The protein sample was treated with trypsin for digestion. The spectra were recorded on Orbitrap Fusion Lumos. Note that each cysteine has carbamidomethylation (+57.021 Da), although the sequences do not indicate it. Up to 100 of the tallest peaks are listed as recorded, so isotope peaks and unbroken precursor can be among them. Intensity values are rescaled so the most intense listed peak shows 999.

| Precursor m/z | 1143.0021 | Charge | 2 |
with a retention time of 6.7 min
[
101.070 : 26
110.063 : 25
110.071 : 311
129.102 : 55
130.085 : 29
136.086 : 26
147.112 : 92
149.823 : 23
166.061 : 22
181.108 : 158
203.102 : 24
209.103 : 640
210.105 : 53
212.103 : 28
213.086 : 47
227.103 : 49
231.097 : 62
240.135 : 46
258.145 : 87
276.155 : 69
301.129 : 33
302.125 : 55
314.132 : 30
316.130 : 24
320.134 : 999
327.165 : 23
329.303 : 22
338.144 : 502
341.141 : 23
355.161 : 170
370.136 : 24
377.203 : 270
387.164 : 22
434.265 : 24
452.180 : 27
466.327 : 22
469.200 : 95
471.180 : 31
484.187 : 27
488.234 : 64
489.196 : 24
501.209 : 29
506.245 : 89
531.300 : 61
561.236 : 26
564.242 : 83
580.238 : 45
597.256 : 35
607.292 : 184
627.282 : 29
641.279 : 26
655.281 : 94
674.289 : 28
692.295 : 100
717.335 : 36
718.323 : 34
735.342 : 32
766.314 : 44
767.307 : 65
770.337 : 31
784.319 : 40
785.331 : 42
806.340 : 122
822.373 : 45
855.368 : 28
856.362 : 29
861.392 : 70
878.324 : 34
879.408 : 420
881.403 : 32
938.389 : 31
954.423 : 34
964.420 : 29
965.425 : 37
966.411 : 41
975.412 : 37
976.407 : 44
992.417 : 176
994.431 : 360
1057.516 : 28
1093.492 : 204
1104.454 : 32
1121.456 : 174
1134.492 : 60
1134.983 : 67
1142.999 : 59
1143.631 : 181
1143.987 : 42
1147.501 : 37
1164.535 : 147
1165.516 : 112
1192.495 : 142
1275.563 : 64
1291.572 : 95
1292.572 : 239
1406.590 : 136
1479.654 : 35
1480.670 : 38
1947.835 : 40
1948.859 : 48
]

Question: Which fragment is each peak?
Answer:
y1 +K	147.11
y2 +E	276.16
y3 +T	377.20
y4 +E	506.25
y5 +T	607.29
y6 +Q	735.34
y7 +S	822.37
y8 +G	879.41
y9 +D	994.43
y10 +V	1093.49
y11 +A	1164.54
y13 +WE	1479.65
y15^2 +QN	861.39
y17 +PE	1947.84
b2 +HA	209.10
b3 +E	338.14
b5 +PE	564.24
b6 +Q	692.30
b7 +N	806.34
b8 +W	992.42
b9 +E	1121.46
b10 +A	1192.50
b11 +V	1291.57
b12 +D	1406.59
y1-18	129.10
y1-17	130.09
y2-18	258.15
y4-18	488.23
y6-18	717.34
y6-17	718.32
y9-18	976.41
y11-17	1147.50
y12-18	1275.56
y17-18^2	965.43
b3-18	320.13
b6-18	674.29
b14-17^2	767.31
a2	181.11
a8	964.42
prec-17^2	1134.49
prec^2	1143.00
internal-TE-28	203.10
internal-TE-18	213.09
internal-EP	227.10
internal-TE	231.10
internal-NW	301.13
internal-WE	316.13
internal-PEQ	355.16
internal-WEA	387.16
internal-PEQN	469.20
internal-NWEA	501.21
internal-PEQNW	655.28
internal-PEQNWE	784.32
immonium Q	101.07
immonium H	110.07
b2 M+1	210.11
y13 M+1	1480.67

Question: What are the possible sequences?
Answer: HAEPEQNWEAVDGSQTETEK (0.99)